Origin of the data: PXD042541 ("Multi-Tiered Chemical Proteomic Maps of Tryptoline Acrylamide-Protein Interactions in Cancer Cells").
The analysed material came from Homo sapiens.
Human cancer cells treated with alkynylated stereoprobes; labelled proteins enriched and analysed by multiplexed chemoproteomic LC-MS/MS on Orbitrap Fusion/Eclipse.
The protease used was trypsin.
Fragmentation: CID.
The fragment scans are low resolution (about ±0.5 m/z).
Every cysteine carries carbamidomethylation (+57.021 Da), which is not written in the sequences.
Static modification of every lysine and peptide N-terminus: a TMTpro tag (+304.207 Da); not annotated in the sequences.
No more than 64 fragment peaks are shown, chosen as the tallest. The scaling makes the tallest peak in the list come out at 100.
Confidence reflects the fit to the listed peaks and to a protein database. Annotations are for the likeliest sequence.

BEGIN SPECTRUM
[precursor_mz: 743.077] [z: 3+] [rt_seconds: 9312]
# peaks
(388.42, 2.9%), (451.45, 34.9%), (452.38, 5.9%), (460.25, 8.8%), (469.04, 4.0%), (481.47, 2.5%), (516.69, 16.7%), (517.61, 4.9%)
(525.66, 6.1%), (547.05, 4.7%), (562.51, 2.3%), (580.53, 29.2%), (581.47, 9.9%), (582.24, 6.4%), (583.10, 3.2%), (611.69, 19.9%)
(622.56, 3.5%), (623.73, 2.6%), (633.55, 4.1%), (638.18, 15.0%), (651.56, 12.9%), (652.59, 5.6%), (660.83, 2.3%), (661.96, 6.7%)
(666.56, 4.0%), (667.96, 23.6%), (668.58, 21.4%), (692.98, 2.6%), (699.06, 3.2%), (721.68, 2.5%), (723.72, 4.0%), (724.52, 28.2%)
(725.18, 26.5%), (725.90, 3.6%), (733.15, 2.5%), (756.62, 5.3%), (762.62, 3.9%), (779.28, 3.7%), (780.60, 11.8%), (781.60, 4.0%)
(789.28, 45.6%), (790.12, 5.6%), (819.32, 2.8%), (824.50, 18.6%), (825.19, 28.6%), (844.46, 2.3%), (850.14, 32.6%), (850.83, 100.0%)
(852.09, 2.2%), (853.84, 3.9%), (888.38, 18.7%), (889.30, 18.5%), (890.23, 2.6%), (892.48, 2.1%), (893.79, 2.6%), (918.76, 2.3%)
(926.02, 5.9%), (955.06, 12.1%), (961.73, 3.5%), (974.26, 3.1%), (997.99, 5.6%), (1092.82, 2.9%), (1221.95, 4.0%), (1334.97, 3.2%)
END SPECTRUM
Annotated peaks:
451.45 y1
580.53 y2
651.56 y3
780.60 y4
893.79 y5
918.76 y13²⁺
961.73 b6
1092.82 b7
547.05 b7²⁺
611.69 b8²⁺
1334.97 b9
667.96 b9²⁺
724.52 b10²⁺
789.28 b11²⁺
824.50 b12²⁺
562.51 y2-H2O
633.55 y3-H2O
762.62 y4-H2O
452.38 y1 iso1
581.47 y2 iso1
652.59 y3 iso1
781.60 y4 iso1
Likeliest peptide: SDLNNLMELLEAEK
Chance of being right: 90%
Mods: only the fixed ones
Formula: C84[13C]14H165N19[15N]4O32S
Calculated monoisotopic mass: 2226.2063 Da
Matched intensity: 40%
Bonds covered: 9 of 13
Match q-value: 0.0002
Species: Homo sapiens